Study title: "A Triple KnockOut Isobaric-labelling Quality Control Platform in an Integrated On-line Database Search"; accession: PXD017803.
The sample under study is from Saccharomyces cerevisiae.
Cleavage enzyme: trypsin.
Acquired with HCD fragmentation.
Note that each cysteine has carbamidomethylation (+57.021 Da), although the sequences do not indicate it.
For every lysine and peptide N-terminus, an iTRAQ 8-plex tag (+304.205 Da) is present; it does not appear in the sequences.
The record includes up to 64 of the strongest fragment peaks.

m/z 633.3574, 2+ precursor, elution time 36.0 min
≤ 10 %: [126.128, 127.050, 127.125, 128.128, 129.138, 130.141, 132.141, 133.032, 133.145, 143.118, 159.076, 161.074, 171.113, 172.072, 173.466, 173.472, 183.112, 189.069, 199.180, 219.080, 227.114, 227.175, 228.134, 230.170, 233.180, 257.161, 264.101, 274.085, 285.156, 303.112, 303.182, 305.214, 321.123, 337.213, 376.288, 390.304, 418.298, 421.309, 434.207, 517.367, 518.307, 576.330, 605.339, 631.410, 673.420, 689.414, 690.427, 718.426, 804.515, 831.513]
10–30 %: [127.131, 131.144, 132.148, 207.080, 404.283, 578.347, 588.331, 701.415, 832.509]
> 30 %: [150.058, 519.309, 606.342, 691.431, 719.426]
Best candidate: VDSIIIGGGM
Confidence: 0.99
Modifications: only the fixed ones; Chemical formula: C48[13C]7H96N13[15N]O17S; Precursor mass error: -0.1 ppm; Bonds covered: 9 of 9; From protein: Phosphoglycerate kinase (PGK1, P00560); Position in protein: 229-238; Organism: Saccharomyces cerevisiae; Precursor neutral mass: 1264.700 Da; Peptide ends: one end was not made by the enzyme; Order not fixed by the main ion series: none
Peak annotations: y1 (150.058); y2 (207.080); y3 (264.101); y4 (321.123); y5 (434.207); b1 (404.283); b2 (519.309); b3 (606.342); b4 (719.426); b5 (832.509); y2-H2O (189.069); y4-H2O (303.112); b3-H2O (588.331); b4-H2O (701.415); a1 (376.288); a3 (578.347); a4 (691.431); a5 (804.515); internal-IG-CO (143.118); internal-IG (171.113); internal-GGG (172.072); internal-II-CO (199.180); internal-II (227.175); internal-IGG (228.134); internal-IGGG (285.156); tag ion (305.214)